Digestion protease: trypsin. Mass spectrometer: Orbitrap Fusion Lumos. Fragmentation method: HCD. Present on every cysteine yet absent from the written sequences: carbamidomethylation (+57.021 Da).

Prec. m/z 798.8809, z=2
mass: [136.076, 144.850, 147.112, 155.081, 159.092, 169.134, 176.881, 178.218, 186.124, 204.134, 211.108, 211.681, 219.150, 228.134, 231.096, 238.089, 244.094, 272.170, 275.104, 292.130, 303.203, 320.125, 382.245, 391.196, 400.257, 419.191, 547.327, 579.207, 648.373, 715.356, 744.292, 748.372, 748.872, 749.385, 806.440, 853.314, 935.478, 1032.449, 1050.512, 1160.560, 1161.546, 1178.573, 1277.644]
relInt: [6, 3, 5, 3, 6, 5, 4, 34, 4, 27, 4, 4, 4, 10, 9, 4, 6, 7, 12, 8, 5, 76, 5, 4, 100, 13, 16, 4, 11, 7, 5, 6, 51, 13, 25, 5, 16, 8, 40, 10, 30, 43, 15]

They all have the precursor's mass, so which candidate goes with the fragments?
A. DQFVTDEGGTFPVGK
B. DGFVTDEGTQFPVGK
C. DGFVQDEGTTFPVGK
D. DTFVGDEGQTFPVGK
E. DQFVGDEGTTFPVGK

C, namely DGFVQDEGTTFPVGK. Matching b and y ions: 7 for A, 9 for B, 13 for C, 6 for D and 10 for E.

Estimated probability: 0.99
Annotation:
147.112,y1+ +K
204.134,y2+ +G
303.203,y3+ +V
400.257,y4+ +P
547.327,y5+ +F
648.373,y6+ +T
806.440,y8+ +GT
935.478,y9+ +E
1050.512,y10+ +D
1178.573,y11+ +Q
1277.644,y12+ +V
320.125,b3+ +DGF
419.191,b4+ +V
186.124,y2-H2O+
382.245,y4-H2O+
1160.560,y11-H2O+
1161.546,y11-NH3+
292.130,a3+
391.196,a4+
228.134,internal VQ
244.094,internal QD